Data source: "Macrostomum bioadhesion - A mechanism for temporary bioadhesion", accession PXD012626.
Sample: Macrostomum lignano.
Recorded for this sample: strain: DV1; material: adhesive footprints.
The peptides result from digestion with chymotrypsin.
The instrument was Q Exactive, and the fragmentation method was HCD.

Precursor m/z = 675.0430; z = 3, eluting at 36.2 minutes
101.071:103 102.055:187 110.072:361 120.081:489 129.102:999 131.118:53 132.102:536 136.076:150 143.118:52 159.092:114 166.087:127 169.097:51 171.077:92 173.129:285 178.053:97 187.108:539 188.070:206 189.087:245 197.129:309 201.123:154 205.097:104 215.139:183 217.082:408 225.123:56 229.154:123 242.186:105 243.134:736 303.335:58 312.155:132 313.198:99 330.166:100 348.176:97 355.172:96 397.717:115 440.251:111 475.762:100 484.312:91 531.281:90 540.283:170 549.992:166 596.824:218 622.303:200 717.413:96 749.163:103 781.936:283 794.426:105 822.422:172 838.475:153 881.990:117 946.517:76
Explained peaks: imm(E) = 102.055 | imm(H) = 110.072 | a2 = 129.102 | y1 = 132.102 | int SL-CO = 173.129 | int SE-CO = 189.087 | int SL = 201.123 | int SE = 217.082 | int LK = 242.186 | y2-H2O = 243.134 | b3 = 313.198 | y3-H2O = 330.166 | y3 = 348.176 | b7 2+ = 355.172 | b9 2+ = 475.762 | int LKEI = 484.312 | b10-H2O 2+ = 531.281 | b10 2+ = 540.283 | b11 2+ = 596.824 | b6 = 622.303 | b13 2+ = 717.413 | b14 2+ = 781.936 | a8 = 794.426 | b8 = 822.422 | b15 2+ = 838.475 | b16 2+ = 881.990 | b17 2+ = 946.517
Sequence: VGRHGDSLKEIKIEISEL
P(correct): 99%
Alternative assignments: -
Modified residues: none | Intensity explained: 64% | Source protein: Keratin, type II cytoskeletal 2 epidermal (KRT2, P35908) | Organism: Homo sapiens | Neutral mass: 2022.107 Da | Termini: one end was not made by the enzyme